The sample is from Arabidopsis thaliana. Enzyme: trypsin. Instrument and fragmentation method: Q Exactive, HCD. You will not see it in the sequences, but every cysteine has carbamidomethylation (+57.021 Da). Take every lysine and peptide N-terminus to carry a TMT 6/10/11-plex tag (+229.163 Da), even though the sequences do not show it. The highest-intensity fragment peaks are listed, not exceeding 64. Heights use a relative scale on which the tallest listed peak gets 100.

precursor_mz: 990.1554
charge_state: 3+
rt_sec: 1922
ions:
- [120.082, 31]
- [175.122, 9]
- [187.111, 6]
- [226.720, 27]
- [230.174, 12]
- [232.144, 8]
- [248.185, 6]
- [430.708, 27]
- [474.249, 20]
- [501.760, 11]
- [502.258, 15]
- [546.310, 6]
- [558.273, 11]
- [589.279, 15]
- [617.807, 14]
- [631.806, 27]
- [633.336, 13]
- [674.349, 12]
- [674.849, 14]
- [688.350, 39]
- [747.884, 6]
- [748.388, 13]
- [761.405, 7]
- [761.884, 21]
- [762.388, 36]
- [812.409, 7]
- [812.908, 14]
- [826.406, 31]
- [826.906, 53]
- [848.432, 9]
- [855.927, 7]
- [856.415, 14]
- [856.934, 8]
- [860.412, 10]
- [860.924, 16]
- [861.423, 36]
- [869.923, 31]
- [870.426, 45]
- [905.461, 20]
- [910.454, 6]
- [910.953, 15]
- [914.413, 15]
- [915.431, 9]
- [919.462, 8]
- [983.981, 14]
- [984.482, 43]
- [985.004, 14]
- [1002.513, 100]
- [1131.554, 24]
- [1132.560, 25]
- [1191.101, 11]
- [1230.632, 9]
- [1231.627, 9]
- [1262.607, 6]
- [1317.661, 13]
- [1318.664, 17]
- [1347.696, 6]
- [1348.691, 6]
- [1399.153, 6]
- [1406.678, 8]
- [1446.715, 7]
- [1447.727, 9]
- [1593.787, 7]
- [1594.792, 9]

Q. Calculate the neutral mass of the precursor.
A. 2967.444 Da, found by subtracting 1.00728 from the m/z and multiplying the difference by 3.

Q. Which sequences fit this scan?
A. EDDRDAPSFLFESVEPGSQSSNIGR (near certain, 99%)

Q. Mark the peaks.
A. immonium F (120.082) | y1 (175.122) | int(SV) (187.111) | cleaved tag (230.174) | y2 (232.144) | b5^2 (430.708) | b2 (474.249) | y10^2 (501.760) | y5 (546.310) | b8^2 (558.273) | b3 (589.279) | b9^2 (631.806) | y6 (633.336) | b10^2 (688.350) | y7 (761.405) | b11^2 (761.884) | b11^2 M+1 (762.388) | b12^2 (826.406) | b12^2 M+1 (826.906) | y8 (848.432) | b5 (860.412) | b13-18^2 (860.924) | b13-17^2 (861.423) | b13^2 (869.923) | b13^2 M+1 (870.426) | y9 (905.461) | b14-18^2 (910.454) | b14-17^2 (910.953) | b6-17 (914.413) | b6-17 M+1 (915.431) | b14^2 (919.462) | b15^2 (983.981) | precursor-17^3 (984.482) | y10 (1002.513) | y11 (1131.554) | y11 M+1 (1132.560) | y12 (1230.632) | y12 M+1 (1231.627) | b9 (1262.607) | y13 (1317.661) | y13 M+1 (1318.664) | y14 (1446.715) | y14 M+1 (1447.727) | y15 (1593.787) | y15 M+1 (1594.792)

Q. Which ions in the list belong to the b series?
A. b2, b3, b5, b8, b9, b10, b11, b12, b13, b14 and b15.